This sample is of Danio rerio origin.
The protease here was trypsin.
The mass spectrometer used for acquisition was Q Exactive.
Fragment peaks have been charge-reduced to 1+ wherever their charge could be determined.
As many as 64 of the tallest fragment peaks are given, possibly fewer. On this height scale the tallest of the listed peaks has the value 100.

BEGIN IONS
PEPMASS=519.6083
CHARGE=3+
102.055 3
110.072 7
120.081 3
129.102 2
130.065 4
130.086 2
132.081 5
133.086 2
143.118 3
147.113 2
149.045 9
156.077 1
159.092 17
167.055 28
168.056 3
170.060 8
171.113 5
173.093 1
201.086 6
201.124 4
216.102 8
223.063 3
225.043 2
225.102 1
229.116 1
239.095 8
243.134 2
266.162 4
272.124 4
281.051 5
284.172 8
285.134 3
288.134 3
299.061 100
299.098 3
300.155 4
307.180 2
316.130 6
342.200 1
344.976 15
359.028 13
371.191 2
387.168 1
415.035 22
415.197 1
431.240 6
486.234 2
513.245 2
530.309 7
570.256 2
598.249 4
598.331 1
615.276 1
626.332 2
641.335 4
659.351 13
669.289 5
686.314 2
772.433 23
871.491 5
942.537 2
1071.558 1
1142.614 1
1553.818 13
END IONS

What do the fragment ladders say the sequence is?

Charge 3+ and m/z 519.6083 put the neutral mass of the precursor at 1555.803 Da.

Series: y; read from: C-terminus; start: water plus a proton (19.018):
y1 147.113: +128.095 = K
y2 284.172: +137.059 = H
y3 431.240: +147.068 = F
y4 530.309: +99.069 = V
y5 659.351: +129.042 = E
y6 772.433: +113.082 = L/I
y8 942.537: +170.104 = a gap that may be A + V, or G + L/I (this step gives no order)
y10 1142.614: +200.077 = a gap that may be A + E (this step gives no order)
Interval from the last y ion to the full peptide (MH+): 414.20 = an open gap

b ladder from the N-terminus, baseline proton = 1.007:
b2 316.130: +315.123 = a gap that may be E + W (this step gives no order)
b3 415.197: +99.067 = V
b4 486.234: +71.037 = A
b5 615.276: +129.042 = E
b6 686.314: +71.038 = A

b 686.314 plus y 772.433 differs from the neutral mass plus two protons by 99.07 = V

What the steps support is (315.123 Da)VAEAVLEVFHK; they leave the rest open. L stands for leucine or isoleucine, which have the same mass.

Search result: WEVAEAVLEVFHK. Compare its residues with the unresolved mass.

315.123 Da is WE, whose residues add up to 315.122.
Total: 1555.803 Da calculated, 1555.803 Da from the precursor.

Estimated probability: 0.99
What each peak is:
* 102.055 = imm E
* 110.072 = imm H
* 120.081 = imm F
* 129.102 = y1-H2O
* 130.086 = y1-NH3
* 147.113 = y1
* 159.092 = imm W
* 266.162 = y2-H2O
* 272.124 = internal AEA
* 284.172 = y2
* 288.134 = a2
* 300.155 = internal EVA
* 316.130 = b2
* 342.200 = internal VLE
* 371.191 = internal VAEA
* 415.197 = b3
* 431.240 = y3
* 486.234 = b4
* 513.245 = internal EVFH
* 530.309 = y4
* 615.276 = b5
* 641.335 = y5-H2O
* 659.351 = y5
* 686.314 = b6
* 772.433 = y6
* 942.537 = y8
* 1142.614 = y10